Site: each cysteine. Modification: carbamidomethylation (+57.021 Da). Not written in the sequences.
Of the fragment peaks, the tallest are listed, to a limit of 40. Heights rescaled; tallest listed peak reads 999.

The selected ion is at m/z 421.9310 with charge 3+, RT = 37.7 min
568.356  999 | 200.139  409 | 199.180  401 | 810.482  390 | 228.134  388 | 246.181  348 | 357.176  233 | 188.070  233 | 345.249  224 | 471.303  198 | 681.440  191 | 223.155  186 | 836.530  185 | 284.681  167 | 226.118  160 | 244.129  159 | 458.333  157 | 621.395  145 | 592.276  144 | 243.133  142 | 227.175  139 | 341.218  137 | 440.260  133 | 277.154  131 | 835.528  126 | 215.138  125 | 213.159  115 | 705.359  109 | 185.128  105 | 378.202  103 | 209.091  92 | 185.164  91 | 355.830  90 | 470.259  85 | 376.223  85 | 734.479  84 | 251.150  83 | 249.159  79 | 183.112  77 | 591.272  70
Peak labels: 471.303 = y4, 568.356 = y5, 284.681 = y5++, 681.440 = y6, 810.482 = y7, 227.175 = b2, 341.218 = b3, 200.139 = y2-H2O, 199.180 = a2, 357.176 = int(NIE), 470.259 = int(LNIE)
Top candidate: LLNIEIPPRAK
Confidence in the match: firm
Modified residues: none; Calculated mass: 1262.7711 Da; Precursor mass error: +0.1 ppm; Intensity explained: 45%; Backbone bonds with an ion: 6 of 10; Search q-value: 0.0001; Protein match: NADH-ubiquinone oxidoreductase 49 kDa subunit-like protein (CTHT_0057080, G0SCG0); Species: Chaetomium thermophilum; Observed mass: 1262.771 Da; Residues whose order the peaks leave open: P8-K11
Further peaks fit a co-eluting peptide: ALDKTLYLVVK (3+, m/z 421.60): 185.128 = b2, 246.181 = y2, 345.249 = y3, 458.333 = y4, 621.395 = y5, 734.479 = y6, 835.528 = y7

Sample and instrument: Sample from Thermochaetoides thermophila. Purified complex I reduced with TCEP, alkylated with IAA, digested on S-Trap, C18 desalted; nanoLC on 50 cm C18 column, 45 min gradient, Orbitrap Fusion Lumos data-dependent HCD. Proteins were proteolysed with trypsin. Fragmentation: HCD; instrument: Orbitrap Fusion Lumos.